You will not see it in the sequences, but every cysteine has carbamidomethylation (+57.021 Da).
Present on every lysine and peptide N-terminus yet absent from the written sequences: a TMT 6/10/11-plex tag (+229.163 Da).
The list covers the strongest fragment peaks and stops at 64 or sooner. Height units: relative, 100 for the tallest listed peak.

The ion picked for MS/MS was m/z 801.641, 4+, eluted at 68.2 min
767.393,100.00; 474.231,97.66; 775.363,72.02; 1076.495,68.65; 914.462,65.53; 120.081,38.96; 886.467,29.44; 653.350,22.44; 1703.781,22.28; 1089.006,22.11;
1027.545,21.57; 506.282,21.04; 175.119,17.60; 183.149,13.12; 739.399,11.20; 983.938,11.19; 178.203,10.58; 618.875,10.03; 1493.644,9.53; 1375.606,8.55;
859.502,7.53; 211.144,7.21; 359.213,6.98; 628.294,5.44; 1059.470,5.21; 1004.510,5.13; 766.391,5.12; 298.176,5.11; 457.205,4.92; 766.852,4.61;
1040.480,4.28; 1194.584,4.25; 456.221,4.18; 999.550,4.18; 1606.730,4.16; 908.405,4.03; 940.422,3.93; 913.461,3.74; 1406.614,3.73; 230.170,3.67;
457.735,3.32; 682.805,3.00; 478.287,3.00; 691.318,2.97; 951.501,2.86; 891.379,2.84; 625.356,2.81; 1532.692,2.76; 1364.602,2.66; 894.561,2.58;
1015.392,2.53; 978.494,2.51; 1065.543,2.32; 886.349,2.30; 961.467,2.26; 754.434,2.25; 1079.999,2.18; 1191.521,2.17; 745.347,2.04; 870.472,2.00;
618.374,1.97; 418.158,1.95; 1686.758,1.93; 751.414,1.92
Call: EFFNFLPLSSQDPAPIRECHDPSDR (secure)
Mods: only the fixed ones
Formula: C139[13C]4H212N37[15N]O44S
Share of listed intensity explained: 75%
Precursor neutral mass: 3202.535 Da
Order not shown by the fragments: S10-D12, P13-A14, P15-R17, C19-D21, P22-D24
Assignments: 767.393 = b4, 474.231 = y4, 775.363 = y13++, 914.462 = b5, 120.081 = imm F, 886.467 = a5, 653.350 = b3, 1089.006 = y19++, 1027.545 = b6, 506.282 = b2, 175.119 = y1, 183.149 = internal LP-CO, 739.399 = a4, 983.938 = y17++, 211.144 = internal LP, 359.213 = b1, 628.294 = internal PLSSQD, 298.176 = internal PLS, 457.205 = y4-NH3, 766.852 = y13-NH3++, 1040.480 = y18++, 456.221 = y4-H2O, 999.550 = a6, 940.422 = y16++, 230.170 = whole tag, 682.805 = y11-NH3++, 478.287 = a2, 691.318 = y11++, 625.356 = a3, 1532.692 = y13-NH3, 1364.602 = y11-NH3, 1015.392 = y8, 886.349 = y7, 1079.999 = y19-H2O++, 418.158 = internal SSQD

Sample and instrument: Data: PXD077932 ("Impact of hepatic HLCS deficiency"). Material from Mus musculus was analysed. Sample conditions: run type: fraction series; material: liver; genotype: Hlcs floxed; time: 24 h fasted; tmt mix: eGFP-injected control and iCre-injected Hlcs liver knockout; fraction: 10. The enzyme used for digestion was trypsin. Peptides were fragmented with HCD and the spectra were recorded on Orbitrap Fusion Lumos.